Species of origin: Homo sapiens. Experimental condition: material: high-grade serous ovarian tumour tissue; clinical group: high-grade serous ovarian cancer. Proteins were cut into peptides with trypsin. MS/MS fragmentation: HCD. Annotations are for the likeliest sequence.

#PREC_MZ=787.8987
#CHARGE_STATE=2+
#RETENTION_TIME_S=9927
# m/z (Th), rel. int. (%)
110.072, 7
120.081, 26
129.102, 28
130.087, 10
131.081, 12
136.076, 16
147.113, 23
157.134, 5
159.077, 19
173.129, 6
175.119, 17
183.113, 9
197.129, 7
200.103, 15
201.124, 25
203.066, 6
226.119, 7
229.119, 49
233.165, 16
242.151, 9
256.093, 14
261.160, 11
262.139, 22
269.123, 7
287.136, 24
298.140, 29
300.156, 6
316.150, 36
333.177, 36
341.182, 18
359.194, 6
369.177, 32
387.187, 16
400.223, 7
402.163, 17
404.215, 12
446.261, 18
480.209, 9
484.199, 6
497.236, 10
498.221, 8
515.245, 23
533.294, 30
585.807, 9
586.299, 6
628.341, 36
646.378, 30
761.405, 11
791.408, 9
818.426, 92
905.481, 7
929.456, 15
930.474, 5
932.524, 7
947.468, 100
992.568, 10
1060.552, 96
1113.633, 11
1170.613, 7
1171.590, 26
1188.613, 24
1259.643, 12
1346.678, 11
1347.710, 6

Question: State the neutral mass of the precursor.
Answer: 1573.783 Da. Working: subtract the proton mass 1.00728 from the m/z, then multiply by 2.

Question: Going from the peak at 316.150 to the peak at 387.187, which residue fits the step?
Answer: The spacing comes out at 71.037. That corresponds to alanine (A), residue mass 71.037.

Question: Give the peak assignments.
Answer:
ion	m/z
y1 +K	147.113
y2 +D	262.139
y3 +A	333.177
y4 +L	446.261
y5 +S	533.294
y6 +L	646.378
y7 +D	761.405
y8 +G	818.426
y9 +E	947.468
y10 +L	1060.552
y11 +Q	1188.613
y12 +A	1259.643
y13 +S	1346.678
b2 +LD	229.119
b3 +S	316.150
b4 +A	387.187
b5 +Q	515.245
y1-H2O	129.102
y1-NH3	130.087
y9-H2O	929.456
y11-NH3	1171.590
y11-H2O^2	585.807
y11-NH3^2	586.299
b3-H2O	298.140
b4-H2O	369.177
b5-H2O	497.236
b5-NH3	498.221
a2	201.124
a4	359.194
int. SA-CO	131.081
int. SA	159.077
int. AQ	200.103
int. DS	203.066
int. QL	242.151
int. SAQ-H2O	269.123
int. SAQ	287.136
int. LEG	300.156
int. SAQL	400.223
int. DSAQ	402.163

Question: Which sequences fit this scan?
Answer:
1. LDSAQLEGDLSLADK, 99%

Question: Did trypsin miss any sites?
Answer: None present.